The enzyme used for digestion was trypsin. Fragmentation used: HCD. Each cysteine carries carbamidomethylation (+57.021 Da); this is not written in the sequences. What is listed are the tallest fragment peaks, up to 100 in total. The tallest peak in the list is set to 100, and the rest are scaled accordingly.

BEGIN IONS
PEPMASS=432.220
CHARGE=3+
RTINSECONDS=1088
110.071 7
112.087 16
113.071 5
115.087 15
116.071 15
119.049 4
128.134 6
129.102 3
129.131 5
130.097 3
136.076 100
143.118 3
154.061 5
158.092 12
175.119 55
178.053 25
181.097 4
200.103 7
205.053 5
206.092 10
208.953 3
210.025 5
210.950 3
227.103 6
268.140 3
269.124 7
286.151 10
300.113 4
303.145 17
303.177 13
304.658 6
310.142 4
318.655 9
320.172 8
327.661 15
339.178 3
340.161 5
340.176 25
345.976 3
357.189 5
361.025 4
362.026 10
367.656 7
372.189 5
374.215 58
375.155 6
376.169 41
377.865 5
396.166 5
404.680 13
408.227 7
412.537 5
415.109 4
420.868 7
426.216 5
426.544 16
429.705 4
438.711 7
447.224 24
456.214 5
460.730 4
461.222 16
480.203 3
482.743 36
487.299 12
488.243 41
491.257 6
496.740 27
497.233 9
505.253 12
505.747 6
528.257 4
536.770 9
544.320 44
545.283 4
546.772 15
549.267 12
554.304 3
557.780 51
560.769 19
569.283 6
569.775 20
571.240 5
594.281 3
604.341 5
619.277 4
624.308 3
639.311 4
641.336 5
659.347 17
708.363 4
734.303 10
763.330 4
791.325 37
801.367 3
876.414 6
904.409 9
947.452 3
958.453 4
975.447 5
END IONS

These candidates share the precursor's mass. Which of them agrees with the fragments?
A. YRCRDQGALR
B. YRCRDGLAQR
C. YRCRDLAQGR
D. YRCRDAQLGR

Choose B, YRCRDGLAQR. Matched b and y ion counts: 10 for A, 16 for B, 10 for C and 10 for D.

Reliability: 99%
Fragment ions: 136.08 [Imm-Y]; 374.22 [y3]; 175.12 [y1]; 557.78 [y9-NH3++]; 544.32 [y5]; 488.24 [y8++]; 376.17 [b5++]; 791.33 [b6-NH3]; 496.74 [b8++]; 560.77 [b9++]; 303.15 [b2-NH3]; 659.35 [y6]; 426.54 [precursor-NH3+++]; 112.09 [Imm-R-NH3]; 461.22 [b7++]; 303.18 [y2]; 404.68 [b6++]; 158.09 [y1-NH3]; 487.30 [y4]; 734.30 [b5-NH3]; 286.15 [y2-NH3]; 318.66 [b4++]; 904.41 [b7-NH3]; 320.17 [b2]; 367.66 [b5-NH3++]; 200.10 [int. AQ]; 408.23 [y7++]; 357.19 [y3-NH3]; 377.87 [y9+++]; 426.22 [precursor-H2O+++]; 975.45 [b8-NH3]; 396.17 [b6-NH3++]; 641.34 [y6-H2O]; 310.14 [b4-NH3++]; 619.28 [b4-NH3]; 958.45 [y8-NH3]; 480.20 [b3]